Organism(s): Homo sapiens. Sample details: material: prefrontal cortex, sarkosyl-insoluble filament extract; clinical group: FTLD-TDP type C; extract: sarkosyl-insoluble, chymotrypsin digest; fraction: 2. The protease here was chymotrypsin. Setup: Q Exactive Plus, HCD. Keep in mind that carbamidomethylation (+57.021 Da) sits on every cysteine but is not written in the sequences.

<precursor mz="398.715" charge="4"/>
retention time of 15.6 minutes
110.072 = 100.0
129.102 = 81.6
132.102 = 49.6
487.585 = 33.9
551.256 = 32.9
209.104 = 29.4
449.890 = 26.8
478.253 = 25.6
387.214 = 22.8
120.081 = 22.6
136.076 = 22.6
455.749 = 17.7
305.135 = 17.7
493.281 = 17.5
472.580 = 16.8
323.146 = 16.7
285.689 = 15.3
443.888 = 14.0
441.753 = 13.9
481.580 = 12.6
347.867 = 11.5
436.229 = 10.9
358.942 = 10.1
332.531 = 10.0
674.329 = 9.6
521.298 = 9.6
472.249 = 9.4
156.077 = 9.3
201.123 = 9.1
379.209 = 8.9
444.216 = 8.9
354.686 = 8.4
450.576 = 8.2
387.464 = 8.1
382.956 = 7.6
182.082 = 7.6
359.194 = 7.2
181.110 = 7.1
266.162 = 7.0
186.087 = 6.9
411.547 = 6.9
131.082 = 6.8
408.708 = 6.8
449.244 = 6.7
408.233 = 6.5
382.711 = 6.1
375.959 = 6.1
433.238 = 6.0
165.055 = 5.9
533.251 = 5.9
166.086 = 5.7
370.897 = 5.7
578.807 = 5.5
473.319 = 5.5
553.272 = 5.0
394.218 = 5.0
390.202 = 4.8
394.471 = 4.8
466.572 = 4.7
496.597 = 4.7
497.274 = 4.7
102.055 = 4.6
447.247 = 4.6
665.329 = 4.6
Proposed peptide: HANIDHKCKKDIL
Estimated probability: 99%
Modifications: only the fixed ones | Theoretical neutral mass: 1590.8300 Da | Explained intensity: 45% | Backbone bonds with an ion: 8 of 12 | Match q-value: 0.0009 | Protein: Zinc finger CCCH domain-containing protein 7A (ZC3H7A, Q8IWR0) | Protein's organism: Homo sapiens | Stretches of unproven order: H1-A2, H6-K7, C8-K10
Matched peaks:
110.072: imm. H
132.102: y1
181.110: a2
186.087: AN internal
209.104: b2
266.162: HK internal
305.135: b3-H2O
323.146: b3
347.867: y8+++
408.233: a4
408.708: b7++
411.547: b10+++
436.229: b4
449.890: b11+++
487.585: b12+++
521.298: y8++
533.251: b5-H2O
551.256: b5
578.807: y9++
665.329: b11-H2O++
674.329: b11++